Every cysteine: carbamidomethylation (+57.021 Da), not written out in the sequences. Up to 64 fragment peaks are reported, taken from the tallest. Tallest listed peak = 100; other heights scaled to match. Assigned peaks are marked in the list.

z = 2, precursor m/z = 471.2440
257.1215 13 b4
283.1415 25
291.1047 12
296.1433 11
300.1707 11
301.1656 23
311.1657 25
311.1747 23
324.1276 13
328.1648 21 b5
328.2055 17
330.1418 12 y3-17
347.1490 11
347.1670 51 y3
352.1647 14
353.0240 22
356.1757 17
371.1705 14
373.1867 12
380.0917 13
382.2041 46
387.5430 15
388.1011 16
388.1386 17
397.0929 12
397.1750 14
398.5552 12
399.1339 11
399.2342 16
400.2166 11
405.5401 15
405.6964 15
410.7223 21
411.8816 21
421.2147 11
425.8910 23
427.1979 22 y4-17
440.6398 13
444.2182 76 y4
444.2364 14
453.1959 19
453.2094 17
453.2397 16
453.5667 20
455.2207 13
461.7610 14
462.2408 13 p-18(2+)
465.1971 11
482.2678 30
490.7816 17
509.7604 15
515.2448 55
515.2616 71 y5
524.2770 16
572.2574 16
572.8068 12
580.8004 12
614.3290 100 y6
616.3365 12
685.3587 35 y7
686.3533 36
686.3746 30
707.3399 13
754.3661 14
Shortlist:
* AGGAAVAPN[+0.9840]GR 80%
Measured neutral mass: 940.473 Da

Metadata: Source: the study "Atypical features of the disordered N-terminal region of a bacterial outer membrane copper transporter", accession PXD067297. The biological source of the sample is Caulobacter vibrioides NA1000. Enzymatic digestion was performed using trypsin. The experiment used timsTOF Pro as its mass spectrometer.